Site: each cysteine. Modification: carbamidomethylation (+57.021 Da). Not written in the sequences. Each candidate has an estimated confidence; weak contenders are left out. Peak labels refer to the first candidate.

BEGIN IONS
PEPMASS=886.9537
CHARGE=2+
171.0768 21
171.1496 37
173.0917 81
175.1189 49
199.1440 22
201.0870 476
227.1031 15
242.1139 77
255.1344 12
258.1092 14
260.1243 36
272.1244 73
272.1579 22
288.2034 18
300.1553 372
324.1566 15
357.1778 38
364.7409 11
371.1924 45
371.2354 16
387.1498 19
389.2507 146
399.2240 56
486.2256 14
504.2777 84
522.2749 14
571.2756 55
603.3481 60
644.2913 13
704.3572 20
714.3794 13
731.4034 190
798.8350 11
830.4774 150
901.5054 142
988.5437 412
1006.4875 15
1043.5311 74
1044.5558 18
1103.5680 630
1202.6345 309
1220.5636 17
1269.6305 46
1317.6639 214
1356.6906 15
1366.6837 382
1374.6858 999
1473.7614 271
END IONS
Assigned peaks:
175.1189  y1
288.2034  y2
389.2507  y3
504.2777  y4
603.3481  y5
731.4034  y6
830.4774  y7
901.5054  y8
988.5437  y9
1103.5680  y10
1202.6345  y11
1317.6639  y12
1374.6858  y13
1473.7614  y14
201.0870  b2
300.1553  b3
399.2240  b4
571.2756  b6
1269.6305  b13
714.3794  y6-NH3
173.0917  a2
272.1579  a3
171.1496  VV-CO internal
199.1440  VV internal
272.1244  VGD internal
371.1924  VVGD internal
387.1498  GDVD internal
Leading candidate: AEVVGDVDSAVQVDTLR
Est. probability: 0.99
Modified residues: none
Error: -1.3 ppm
Explained intensity: 85%
Backbone bonds with an ion: 15 of 16
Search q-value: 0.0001
Protein match: Nesprin-1-like isoform X1 (LOC113497210, A0A7E5VVT2)
Residues: 15867-15883
Taxon: Trichoplusia ni
Order not shown by the fragments: A1-E2

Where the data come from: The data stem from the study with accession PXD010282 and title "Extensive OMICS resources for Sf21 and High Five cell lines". Species in the dataset: Spodoptera frugiperda and Trichoplusia ni. Sample details: strain: High Five; material: cells; extract: tryptic peptides, high pH reversed-phase prefractionated; method: MaxQuant Andromeda peak list, HCD FTMS. Peptides were generated by digestion with trypsin. Note that fragments of known charge are reported as if singly charged.